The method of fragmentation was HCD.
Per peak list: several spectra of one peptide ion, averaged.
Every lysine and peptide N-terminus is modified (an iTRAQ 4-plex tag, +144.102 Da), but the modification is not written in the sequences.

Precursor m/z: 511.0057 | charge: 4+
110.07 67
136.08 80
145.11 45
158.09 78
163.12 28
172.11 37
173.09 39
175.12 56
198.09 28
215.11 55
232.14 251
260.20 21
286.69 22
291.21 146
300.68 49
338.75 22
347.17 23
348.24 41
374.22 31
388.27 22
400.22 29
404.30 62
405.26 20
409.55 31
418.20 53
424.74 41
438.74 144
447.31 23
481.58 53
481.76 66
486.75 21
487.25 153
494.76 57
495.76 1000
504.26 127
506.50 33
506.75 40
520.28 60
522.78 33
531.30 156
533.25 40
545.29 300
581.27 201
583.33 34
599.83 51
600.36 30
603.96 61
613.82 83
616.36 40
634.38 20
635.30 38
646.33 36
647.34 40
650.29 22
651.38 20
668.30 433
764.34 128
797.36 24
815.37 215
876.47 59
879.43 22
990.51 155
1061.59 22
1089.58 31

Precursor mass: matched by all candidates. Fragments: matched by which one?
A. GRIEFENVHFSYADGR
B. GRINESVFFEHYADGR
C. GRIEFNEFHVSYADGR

Candidate A.

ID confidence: almost certain
Peak labels:
y1: 175.12
y2: 232.14
y3: 347.17
y4: 418.20
y5: 581.27
y6: 668.30
y7: 815.37
b4: 600.36
b4(2+): 300.68
b5(2+): 374.22
b6: 876.47
b6(2+): 438.74
b7: 990.51
b7(2+): 495.76
b8: 1089.58
b8(2+): 545.29
b9(2+): 613.82
b9(3+): 409.55
b14(3+): 603.96
y1-NH3: 158.09
y2-NH3: 215.11
y6-H2O: 650.29
y7-H2O: 797.36
b4-NH3: 583.33
b7-H2O(2+): 486.75
b7-NH3(2+): 487.25
a8: 1061.59
precursor-H2O(4+): 506.50
precursor-NH3(4+): 506.75
H immonium: 110.07
Y immonium: 136.08
whole tag: 145.11